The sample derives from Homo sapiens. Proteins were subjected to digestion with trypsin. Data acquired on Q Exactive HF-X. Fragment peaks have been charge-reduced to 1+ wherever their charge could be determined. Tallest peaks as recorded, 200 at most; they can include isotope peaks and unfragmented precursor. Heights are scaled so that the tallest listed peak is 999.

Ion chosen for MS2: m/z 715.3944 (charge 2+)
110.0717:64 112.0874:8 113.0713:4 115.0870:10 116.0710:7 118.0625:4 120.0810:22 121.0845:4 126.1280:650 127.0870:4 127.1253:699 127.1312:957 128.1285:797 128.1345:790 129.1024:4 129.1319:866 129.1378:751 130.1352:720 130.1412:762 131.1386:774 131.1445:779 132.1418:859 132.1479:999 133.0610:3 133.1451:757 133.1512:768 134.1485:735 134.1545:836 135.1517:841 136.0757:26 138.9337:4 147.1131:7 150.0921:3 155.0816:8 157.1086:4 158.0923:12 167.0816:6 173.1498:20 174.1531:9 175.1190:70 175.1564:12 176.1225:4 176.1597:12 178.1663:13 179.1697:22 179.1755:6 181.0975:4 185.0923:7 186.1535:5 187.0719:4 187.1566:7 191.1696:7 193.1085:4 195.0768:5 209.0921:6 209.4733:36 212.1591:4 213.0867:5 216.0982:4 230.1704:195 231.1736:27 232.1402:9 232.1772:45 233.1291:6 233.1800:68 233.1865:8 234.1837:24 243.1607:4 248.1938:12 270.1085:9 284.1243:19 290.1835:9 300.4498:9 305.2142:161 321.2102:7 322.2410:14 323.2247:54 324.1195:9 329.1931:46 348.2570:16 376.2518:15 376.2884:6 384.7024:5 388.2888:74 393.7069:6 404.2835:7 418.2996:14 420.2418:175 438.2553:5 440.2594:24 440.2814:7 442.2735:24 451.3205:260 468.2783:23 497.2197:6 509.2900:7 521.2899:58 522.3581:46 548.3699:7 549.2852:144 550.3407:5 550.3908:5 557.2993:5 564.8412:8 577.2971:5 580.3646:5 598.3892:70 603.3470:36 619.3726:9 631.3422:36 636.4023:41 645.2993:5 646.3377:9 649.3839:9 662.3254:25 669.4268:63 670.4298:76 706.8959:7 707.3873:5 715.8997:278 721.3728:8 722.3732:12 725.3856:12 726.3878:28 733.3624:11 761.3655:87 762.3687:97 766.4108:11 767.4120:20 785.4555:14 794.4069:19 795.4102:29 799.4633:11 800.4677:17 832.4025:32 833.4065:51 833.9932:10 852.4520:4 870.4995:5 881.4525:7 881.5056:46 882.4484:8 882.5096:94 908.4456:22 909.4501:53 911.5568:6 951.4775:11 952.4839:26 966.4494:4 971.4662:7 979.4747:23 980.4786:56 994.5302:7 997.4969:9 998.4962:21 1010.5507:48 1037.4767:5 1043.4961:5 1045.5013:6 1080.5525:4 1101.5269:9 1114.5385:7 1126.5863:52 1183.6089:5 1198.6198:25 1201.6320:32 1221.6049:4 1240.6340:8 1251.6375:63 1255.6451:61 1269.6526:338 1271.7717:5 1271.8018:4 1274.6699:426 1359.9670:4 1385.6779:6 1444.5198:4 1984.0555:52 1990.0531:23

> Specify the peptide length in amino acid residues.
7 residues in total.

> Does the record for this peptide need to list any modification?
Yes, report a TMTpro tag on the N-terminus and a TMTpro tag on K7.

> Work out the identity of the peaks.
120.0810 is imm F; 121.0845 is imm F M+1; 126.1280 is reporter ion; 127.1253 is reporter ion; 127.1312 is reporter ion; 128.1285 is reporter ion; 128.1345 is reporter ion; 129.1319 is reporter ion; 129.1378 is reporter ion; 130.1352 is reporter ion; 130.1412 is reporter ion; 131.1386 is reporter ion; 131.1445 is reporter ion; 132.1418 is reporter ion; 132.1479 is reporter ion; 133.1451 is reporter ion; 133.1512 is reporter ion; 134.1485 is reporter ion; 134.1545 is reporter ion; 135.1517 is reporter ion; 284.1243 is int(PDA); 305.2142 is cleaved tag; 420.2418 is b1; 451.3205 is y1; 521.2899 is a2; 549.2852 is b2; 598.3892 is y2; 646.3377 is b3; 669.4268 is y3; 761.3655 is b4; 832.4025 is b5; 881.5056 is y5; 951.4775 is a6; 979.4747 is b6; 1010.5507 is y6

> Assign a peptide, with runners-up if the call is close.
[TMTpro]-DEPDAFK[TMTpro] 0.99

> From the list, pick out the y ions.
y1, y2, y3, y5 and y6.